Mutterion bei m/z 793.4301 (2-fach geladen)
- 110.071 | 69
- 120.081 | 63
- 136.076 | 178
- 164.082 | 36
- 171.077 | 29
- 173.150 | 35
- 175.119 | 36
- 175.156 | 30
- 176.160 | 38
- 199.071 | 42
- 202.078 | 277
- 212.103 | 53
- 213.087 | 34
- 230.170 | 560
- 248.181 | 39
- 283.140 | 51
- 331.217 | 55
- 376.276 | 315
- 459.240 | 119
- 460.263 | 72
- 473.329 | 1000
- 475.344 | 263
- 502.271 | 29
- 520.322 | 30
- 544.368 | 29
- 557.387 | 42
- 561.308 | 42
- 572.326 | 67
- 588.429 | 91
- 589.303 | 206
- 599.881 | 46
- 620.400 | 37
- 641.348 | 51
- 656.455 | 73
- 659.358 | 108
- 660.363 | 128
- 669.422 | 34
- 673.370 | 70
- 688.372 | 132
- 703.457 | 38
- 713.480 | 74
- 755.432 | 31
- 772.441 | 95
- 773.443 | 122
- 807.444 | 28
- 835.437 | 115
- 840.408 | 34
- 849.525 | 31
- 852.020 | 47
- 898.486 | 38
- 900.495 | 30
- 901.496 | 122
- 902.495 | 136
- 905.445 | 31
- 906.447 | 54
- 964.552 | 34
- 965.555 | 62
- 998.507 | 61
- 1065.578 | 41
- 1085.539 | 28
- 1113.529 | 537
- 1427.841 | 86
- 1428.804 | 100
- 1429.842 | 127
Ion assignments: 376.276 -> y1 | 473.329 -> y2 | 898.486 -> y5 | 331.217 -> b1 | 460.263 -> b2 | 589.303 -> b3 | 688.372 -> b4 | 835.437 -> b5 | 998.507 -> b6 | 1113.529 -> b7 | 561.308 -> a3 | 807.444 -> a5 | 1085.539 -> a7 | 213.087 -> internal DP | 120.081 -> Imm-F | 136.076 -> Imm-Y | 230.170 -> cleaved tag
Candidate peptides:
1. (tmt)-TEEVFYDPK(tmt) 99%
Modifications: a TMT 6/10/11-plex tag on the N-terminus and a TMT 6/10/11-plex tag on K9 | Elemental formula: C68[13C]8H114N12[15N]2O22 | Calculated mass: 1584.8441 Da | Mass error: +1.0 ppm | Cleavages seen: 8 of 8 | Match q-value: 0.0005 | Residues whose order the peaks leave open: none

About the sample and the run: The sample was prepared from Chryseobacterium sp. P567. A doxycycline-degrading bacterium, Chryseobacterium sp. WX1, was studied to understand the molecular basis of doxycycline degradation. Cells were grown in triplicate in degradation medium with or without doxycycline (50 mg/L) for 24 h, and proteomes were compared by TMT-labelled quantitative proteomics, with the pooled TMT sample fractionated into 14 runs. Recorded for this sample: strain: WX1; material: cells; time: 24 h; medium: doxycycline degradation medium. The digest was prepared with trypsin. These are HCD spectra acquired on Orbitrap Exploris 480.